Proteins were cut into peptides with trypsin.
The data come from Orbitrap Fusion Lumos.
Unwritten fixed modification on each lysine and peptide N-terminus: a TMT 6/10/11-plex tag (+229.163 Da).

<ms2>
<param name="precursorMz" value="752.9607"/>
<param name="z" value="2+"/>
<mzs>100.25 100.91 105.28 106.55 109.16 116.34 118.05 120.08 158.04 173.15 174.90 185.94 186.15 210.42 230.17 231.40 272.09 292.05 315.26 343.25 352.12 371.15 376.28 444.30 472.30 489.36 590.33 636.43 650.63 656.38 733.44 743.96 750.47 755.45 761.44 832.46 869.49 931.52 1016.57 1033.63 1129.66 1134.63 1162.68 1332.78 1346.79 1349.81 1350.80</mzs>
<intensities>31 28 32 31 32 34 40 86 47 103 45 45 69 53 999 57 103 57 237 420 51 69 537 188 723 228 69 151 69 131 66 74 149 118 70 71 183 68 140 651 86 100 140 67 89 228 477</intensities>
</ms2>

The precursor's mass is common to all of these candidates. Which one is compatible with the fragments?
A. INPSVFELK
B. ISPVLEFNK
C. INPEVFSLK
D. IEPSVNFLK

Chosen: D (IEPSVNFLK). b and y ion matches: 6 for A, 4 for B, 6 for C and 12 for D.

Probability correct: 0.99
Fragment matches:
120.08  imm. F
230.17  whole tag
315.26  a1
343.25  b1
376.28  y1
444.30  a2
472.30  b2
489.36  y2
636.43  y3
656.38  b4
733.44  y4-NH3
743.96  parent-H2O++
750.47  y4
755.45  b5
869.49  b6
1016.57  b7
1033.63  y7
1162.68  y8